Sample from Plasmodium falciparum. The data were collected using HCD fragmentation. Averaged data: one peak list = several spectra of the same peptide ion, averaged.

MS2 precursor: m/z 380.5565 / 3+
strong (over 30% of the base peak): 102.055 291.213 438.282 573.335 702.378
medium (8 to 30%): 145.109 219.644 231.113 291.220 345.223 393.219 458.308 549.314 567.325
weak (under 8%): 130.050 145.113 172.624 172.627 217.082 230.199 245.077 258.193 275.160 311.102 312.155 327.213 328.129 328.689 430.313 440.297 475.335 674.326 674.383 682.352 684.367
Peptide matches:
  [iTRAQ4plex]-ISLDEFK[iTRAQ4plex]: 0.99
Elemental formula: C47[13C]6H86N10[15N]2O15 | Theoretical neutral mass: 1138.6478 Da
Explained peaks: {"102.06": "E immonium", "145.11": "whole tag", "217.08": "internal DE-CO", "219.64": "y2++", "230.20": "a1", "245.08": "internal DE", "258.19": "b1", "275.16": "y3-H2O++", "291.21": "y1", "327.21": "b2-H2O", "345.22": "b2", "430.31": "a3", "438.28": "y2", "440.30": "b3-H2O", "458.31": "b3", "549.31": "y3-H2O", "567.33": "y3", "573.34": "b4", "674.38": "a5", "682.35": "y4", "684.37": "b5-H2O", "702.38": "b5"}